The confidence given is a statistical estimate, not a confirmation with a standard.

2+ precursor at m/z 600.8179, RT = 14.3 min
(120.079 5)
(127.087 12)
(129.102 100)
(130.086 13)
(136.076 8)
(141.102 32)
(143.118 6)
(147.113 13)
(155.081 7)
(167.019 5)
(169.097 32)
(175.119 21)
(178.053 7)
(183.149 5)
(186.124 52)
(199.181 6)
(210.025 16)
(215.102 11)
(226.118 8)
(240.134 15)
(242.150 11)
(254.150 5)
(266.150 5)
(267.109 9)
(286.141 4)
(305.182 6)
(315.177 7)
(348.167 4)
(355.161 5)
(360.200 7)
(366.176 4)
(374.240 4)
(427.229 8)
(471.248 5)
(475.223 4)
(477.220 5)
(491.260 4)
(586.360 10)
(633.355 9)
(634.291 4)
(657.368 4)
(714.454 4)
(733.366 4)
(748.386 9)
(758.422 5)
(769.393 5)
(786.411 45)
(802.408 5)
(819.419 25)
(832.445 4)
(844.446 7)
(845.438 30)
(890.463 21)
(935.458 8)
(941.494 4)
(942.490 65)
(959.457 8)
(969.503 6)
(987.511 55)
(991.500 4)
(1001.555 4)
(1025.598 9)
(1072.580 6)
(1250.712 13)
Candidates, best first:
  NVPAADNTLGTK (very high)
Chemical formula: C50H85N15O19 | Monoisotopic mass: 1199.6146 Da | Bond coverage: 7 of 11 | Taxon: Candidatus Methylomirabilis | Neutral mass: 1199.621 Da | Cleavage: one end was not made by the enzyme | Order not shown by the fragments: N1-V2, N7-L9, G10-T11
Peak labels:
(120.079 5) (?)
(127.087 12) (?)
(129.102 100) (y1-H2O)
(130.086 13) (y1-NH3)
(136.076 8) (?)
(141.102 32) (?)
(143.118 6) (?)
(147.113 13) (y1)
(155.081 7) (?)
(167.019 5) (?)
(169.097 32) (?)
(175.119 21) (?)
(178.053 7) (?)
(183.149 5) (?)
(186.124 52) (a2)
(199.181 6) (?)
(210.025 16) (?)
(215.102 11) (?)
(226.118 8) (?)
(240.134 15) (int PAA)
(242.150 11) (?)
(254.150 5) (?)
(266.150 5) (?)
(267.109 9) (?)
(286.141 4) (?)
(305.182 6) (y3)
(315.177 7) (?)
(348.167 4) (?)
(355.161 5) (int PAAD)
(360.200 7) (?)
(366.176 4) (?)
(374.240 4) (?)
(427.229 8) (?)
(471.248 5) (?)
(475.223 4) (?)
(477.220 5) (?)
(491.260 4) (?)
(586.360 10) (?)
(633.355 9) (y6)
(634.291 4) (?)
(657.368 4) (?)
(714.454 4) (?)
(733.366 4) (?)
(748.386 9) (y7)
(758.422 5) (?)
(769.393 5) (?)
(786.411 45) (?)
(802.408 5) (?)
(819.419 25) (y8)
(832.445 4) (?)
(844.446 7) (?)
(845.438 30) (?)
(890.463 21) (y9)
(935.458 8) (b10-H2O)
(941.494 4) (?)
(942.490 65) (?)
(959.457 8) (?)
(969.503 6) (y10-H2O)
(987.511 55) (y10)
(991.500 4) (?)
(1001.555 4) (?)
(1025.598 9) (?)
(1072.580 6) (?)
(1250.712 13) (?)

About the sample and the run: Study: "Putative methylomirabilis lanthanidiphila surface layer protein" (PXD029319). Species: Candidatus Methylomirabilis lanthanidiphila. Recorded for this sample: material: enriched S-layer patches from bioreactor enrichment culture; medium: nitrite mineral medium with methane; extract: S-layer enrichment (SDS boiling, ultracentrifugation). The peptides come from proteins digested with trypsin. The peptides were measured on Q Exactive.